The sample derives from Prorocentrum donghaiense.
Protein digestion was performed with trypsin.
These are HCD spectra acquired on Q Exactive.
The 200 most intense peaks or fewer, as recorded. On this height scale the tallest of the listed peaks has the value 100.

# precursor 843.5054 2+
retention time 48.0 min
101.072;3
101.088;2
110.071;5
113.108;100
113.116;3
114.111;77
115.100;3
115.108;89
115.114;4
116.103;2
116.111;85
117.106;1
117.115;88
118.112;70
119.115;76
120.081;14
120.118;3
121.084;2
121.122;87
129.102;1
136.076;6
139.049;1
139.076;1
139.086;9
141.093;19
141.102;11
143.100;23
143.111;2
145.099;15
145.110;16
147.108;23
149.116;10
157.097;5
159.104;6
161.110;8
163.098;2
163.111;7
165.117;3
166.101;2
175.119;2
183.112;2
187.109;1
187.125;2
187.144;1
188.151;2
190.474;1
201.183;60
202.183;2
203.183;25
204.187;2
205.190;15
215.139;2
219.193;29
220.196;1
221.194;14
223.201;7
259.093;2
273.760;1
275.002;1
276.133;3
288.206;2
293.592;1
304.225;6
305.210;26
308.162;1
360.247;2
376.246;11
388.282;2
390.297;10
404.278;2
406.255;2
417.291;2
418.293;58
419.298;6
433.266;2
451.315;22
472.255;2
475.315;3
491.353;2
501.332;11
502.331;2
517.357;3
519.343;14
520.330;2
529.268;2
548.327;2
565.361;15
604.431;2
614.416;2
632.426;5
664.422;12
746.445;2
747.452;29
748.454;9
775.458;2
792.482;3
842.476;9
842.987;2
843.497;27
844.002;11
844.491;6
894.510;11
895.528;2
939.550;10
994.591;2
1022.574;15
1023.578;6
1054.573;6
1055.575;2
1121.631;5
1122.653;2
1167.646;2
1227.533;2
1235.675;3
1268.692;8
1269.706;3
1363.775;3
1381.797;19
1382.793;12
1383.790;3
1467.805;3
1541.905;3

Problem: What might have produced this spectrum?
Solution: (itraq8)-LTLDFQVNK(itraq8) - firm

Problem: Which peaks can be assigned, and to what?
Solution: 451.315 y1, 565.361 y2, 664.422 y3, 792.482 y4, 939.550 y5, 1054.573 y6, 1167.646 y7, 1268.692 y8, 418.293 b1, 519.343 b2, 632.426 b3, 747.452 b4, 894.510 b5, 1022.574 b6, 1121.631 b7, 1235.675 b8, 548.327 y2-NH3, 775.458 y4-NH3, 501.332 b2-H2O, 614.416 b3-H2O, 390.297 a1, 491.353 a2, 604.431 a3, 843.497 prec²⁺, 101.072 imm(Q), 305.210 cleaved tag, 113.108 reporter ion, 113.116 reporter ion, 114.111 reporter ion, 115.108 reporter ion, 115.114 reporter ion, 116.103 reporter ion, 116.111 reporter ion, 117.106 reporter ion, 117.115 reporter ion, 118.112 reporter ion, 119.115 reporter ion, 120.118 reporter ion, 121.122 reporter ion, 419.298 b1 isotope, 502.331 b2-H2O isotope, 748.454 b4 isotope, 844.002 prec²⁺ isotope, 1023.578 b6 isotope, 1055.575 y6 isotope, 1269.706 y8 isotope

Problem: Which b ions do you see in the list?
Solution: b1, b2, b3, b4, b5, b6, b7 and b8.

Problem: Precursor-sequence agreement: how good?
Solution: Since the calculated m/z is 843.5059, the error works out to -0.6 ppm.

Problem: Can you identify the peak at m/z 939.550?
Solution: Peak at m/z 939.550, assigned y5: the last 5 residues (FQVNK), charge 1+.